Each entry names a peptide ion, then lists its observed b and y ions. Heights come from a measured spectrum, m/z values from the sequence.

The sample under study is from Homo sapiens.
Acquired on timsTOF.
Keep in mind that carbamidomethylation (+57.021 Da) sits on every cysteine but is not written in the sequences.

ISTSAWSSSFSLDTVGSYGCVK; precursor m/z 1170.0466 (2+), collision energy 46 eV
406.212  69 y(3)
460.240  100 b(5)
463.233  70 y(4)
626.297  41 y(5)
646.320  65 b(6)
713.329  66 y(6)
733.352  52 b(7)
770.350  49 y(7)
869.419  38 y(8)
1054.484  28 b(10)
1085.493  35 y(10)
1198.577  44 y(11)
1369.627  25 b(13)

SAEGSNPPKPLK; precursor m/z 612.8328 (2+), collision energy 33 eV
357.250  43 y(3)
582.397  82 y(5)
679.450  96 y(6)
793.493  100 y(7)
868.416  98 b(9)
880.525  85 y(8)
937.547  67 y(9)
1078.553  87 b(11)

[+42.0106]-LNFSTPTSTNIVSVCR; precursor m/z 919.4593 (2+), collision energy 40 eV
417.213  72 b(3)
434.218  58 y(3)
504.245  92 b(4)
521.250  60 y(4)
605.293  71 b(5)
620.318  91 y(5)
702.346  24 b(6)
803.393  28 b(7)
847.445  38 y(7)
948.493  100 y(8)
1035.525  53 y(9)
1136.573  94 y(10)
1233.626  23 y(11)
1317.668  51 b(12)
1334.673  53 y(12)
1421.705  40 y(13)

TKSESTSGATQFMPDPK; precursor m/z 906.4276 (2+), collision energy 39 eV
244.166  98 y(2)
446.225  100 b(4)
456.245  58 y(4)
533.257  94 b(5)
587.286  89 y(5)
721.336  83 b(7)
849.395  83 b(9)
1356.610  54 b(13)
1568.690  31 b(15)

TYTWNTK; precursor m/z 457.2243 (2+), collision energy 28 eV
248.160  12 y(2)
265.118  28 b(2)
362.203  39 y(3)
366.166  9 b(3)
548.283  64 y(4)
552.245  8 b(4)
649.330  100 y(5)
812.394  18 y(6)

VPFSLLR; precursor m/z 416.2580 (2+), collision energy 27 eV
288.203  9 y(2)
401.287  17 y(3)
488.319  57 y(4)
635.388  100 y(5)
732.440  33 y(6)

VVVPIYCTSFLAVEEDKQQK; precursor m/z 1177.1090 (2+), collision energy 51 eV
199.144  71 b(2)
508.349  100 b(5)
531.325  58 y(4)
904.437  51 y(7)
1003.505  42 y(8)
1019.523  22 b(9)
1074.543  41 y(9)
1350.713  31 b(12)
1421.727  33 y(12)

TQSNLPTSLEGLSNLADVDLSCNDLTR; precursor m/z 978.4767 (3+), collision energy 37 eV
276.167  57 y(2)
317.146  51 b(3)
431.188  66 b(4)
504.278  33 y(4)
544.273  92 b(5)
596.785  99 y(10)²⁺
618.321  54 y(5)
641.325  23 b(6)
654.298  56 y(11)²⁺
689.817  56 y(12)²⁺
742.373  46 b(7)
778.351  67 y(6)
803.380  73 y(14)²⁺
829.405  56 b(8)
846.896  62 y(15)²⁺
865.383  44 y(7)
931.949  54 y(17)²⁺
942.489  100 b(9)
978.467  55 y(8)
996.471  40 y(18)²⁺
1071.532  45 b(10)
1093.494  66 y(9)
1128.553  23 b(11)
1192.563  52 y(10)
1195.579  66 y(22)²⁺
1241.637  41 b(12)
1252.121  73 y(23)²⁺
1307.590  44 y(11)
1328.669  27 b(13)
1378.627  54 y(12)
1491.711  53 y(13)
1555.796  21 b(15)

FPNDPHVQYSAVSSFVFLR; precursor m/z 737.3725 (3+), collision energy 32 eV
354.659  100 b(6)²⁺
435.271  28 y(3)
468.222  73 b(8)²⁺
474.198  64 b(4)
477.774  55 y(8)²⁺
534.340  94 y(4)
556.809  74 y(10)²⁺
593.270  37 b(10)²⁺
628.788  56 b(11)²⁺
678.323  20 b(12)²⁺
681.408  73 y(5)
702.370  51 y(12)²⁺
708.310  37 b(6)
721.839  74 b(13)²⁺
768.440  42 y(6)
807.378  43 b(7)
820.433  20 y(14)²⁺
855.472  43 y(7)
868.960  32 y(15)²⁺
888.423  89 b(16)²⁺
935.437  70 b(8)
954.541  59 y(8)
983.495  72 y(17)²⁺
1098.500  79 b(9)
1112.610  67 y(10)
1256.569  23 b(11)
1355.638  18 b(12)

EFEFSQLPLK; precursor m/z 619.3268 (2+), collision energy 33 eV
260.197  41 y(2)
277.118  18 b(2)
357.250  33 y(3)
406.161  39 b(3)
470.334  16 y(4)
598.392  17 y(5)
640.261  11 b(5)
685.424  100 y(6)
768.320  27 b(6)
832.493  51 y(7)
961.535  68 y(8)
1108.604  21 y(9)

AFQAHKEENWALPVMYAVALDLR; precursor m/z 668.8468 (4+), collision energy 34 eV
288.203  61 y(2)
418.208  20 b(4)
516.314  76 y(4)
555.267  70 b(5)
587.351  95 y(5)
686.420  100 y(6)
713.349  75 b(12)²⁺
757.457  87 y(7)
761.875  46 b(13)²⁺
811.410  53 b(14)²⁺
812.405  24 b(7)
876.930  25 b(15)²⁺
920.520  38 y(8)
958.462  87 b(16)²⁺
1150.629  23 y(10)
1312.607  39 b(11)

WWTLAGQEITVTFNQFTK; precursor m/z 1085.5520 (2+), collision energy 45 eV
248.160  59 y(2)
474.214  60 b(3)
658.335  24 b(5)
784.399  23 y(6)
843.415  59 b(7)
885.446  52 y(7)
972.457  27 b(8)
984.515  20 y(8)
1085.542  57 b(9)
1085.563  100 y(9)
1186.589  99 b(10)
1198.647  57 y(10)
1285.658  24 b(11)
1512.769  23 y(13)
1583.806  30 y(14)
1647.817  47 b(14)